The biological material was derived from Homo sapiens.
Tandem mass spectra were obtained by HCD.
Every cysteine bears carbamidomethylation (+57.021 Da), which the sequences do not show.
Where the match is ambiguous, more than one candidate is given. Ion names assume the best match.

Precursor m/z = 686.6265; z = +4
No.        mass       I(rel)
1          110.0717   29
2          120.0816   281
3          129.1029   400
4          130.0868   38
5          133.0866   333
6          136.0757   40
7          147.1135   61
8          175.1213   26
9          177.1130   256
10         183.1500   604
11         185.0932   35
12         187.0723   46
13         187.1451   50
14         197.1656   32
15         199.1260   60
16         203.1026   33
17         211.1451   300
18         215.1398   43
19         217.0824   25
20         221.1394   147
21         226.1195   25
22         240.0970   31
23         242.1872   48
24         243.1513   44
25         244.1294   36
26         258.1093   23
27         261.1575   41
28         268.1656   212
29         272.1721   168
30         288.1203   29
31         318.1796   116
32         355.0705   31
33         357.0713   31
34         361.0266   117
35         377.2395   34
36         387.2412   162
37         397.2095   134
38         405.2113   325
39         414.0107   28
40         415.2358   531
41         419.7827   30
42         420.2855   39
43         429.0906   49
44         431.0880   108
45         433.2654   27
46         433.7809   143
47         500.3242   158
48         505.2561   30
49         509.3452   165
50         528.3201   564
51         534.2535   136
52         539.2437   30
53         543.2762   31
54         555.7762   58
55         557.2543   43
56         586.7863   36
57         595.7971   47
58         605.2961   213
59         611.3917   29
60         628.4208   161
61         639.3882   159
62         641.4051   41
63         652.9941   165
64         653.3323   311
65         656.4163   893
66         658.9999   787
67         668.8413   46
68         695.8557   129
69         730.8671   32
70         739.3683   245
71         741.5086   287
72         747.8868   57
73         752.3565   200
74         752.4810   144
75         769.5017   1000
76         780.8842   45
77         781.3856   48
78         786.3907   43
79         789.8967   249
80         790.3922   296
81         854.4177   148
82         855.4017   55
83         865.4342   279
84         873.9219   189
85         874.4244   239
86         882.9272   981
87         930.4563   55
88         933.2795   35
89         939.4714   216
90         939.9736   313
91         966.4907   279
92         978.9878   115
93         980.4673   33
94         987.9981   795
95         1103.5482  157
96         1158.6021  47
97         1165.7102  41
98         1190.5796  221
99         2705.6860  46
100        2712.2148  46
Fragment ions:
  147.1135 y1
  261.1575 y2
  318.1796 y3
  405.2113 y4
  534.2535 y5
  605.2961 y6
  752.3565 y7
  966.4907 y9
  1103.5482 y10
  1190.5796 y11
  595.7971 y11^2+
  695.8557 y13^2+
  739.3683 y14^2+
  789.8967 y15^2+
  854.4177 y16^2+
  882.9272 y17^2+
  939.4714 y18^2+
  987.9981 y19^2+
  658.9999 y19^3+
  242.1872 b2
  509.3452 b5
  656.4163 b6
  769.5017 b7
  433.7809 b8^2+
  1165.7102 b11
  129.1029 y1-H2O
  130.0868 y1-NH3
  244.1294 y2-NH3
  543.2762 y10-H2O^2+
  586.7863 y11-H2O^2+
  780.8842 y15-H2O^2+
  781.3856 y15-NH3^2+
  873.9219 y17-H2O^2+
  930.4563 y18-H2O^2+
  978.9878 y19-H2O^2+
  639.3882 b6-NH3
  752.4810 b7-NH3
  628.4208 a6
  741.5086 a7
  183.1500 int IP-CO
  187.0723 int GE
  187.1451 int TL-CO
  211.1451 int IP
  215.1398 int TL
  217.0824 int ES
  268.1656 int PIG
  288.1203 int GET
  397.2095 int PLGE
  415.2358 int PIGF
  528.3201 int PIGFI
  110.0717 imm(H)
  120.0816 imm(F)
  790.3922 y15^2+ M+1
  874.4244 y17-H2O^2+ M+1
  939.9736 y18^2+ M+1
What it could be: {"KIPIGFIPLGETSSLSHTLFAESGNK": "99%"}
Calculated mass: 2742.4592 Da
Matched intensity: 79%
Cleavages seen: 20 of 25
Measured neutral mass: 2742.477 Da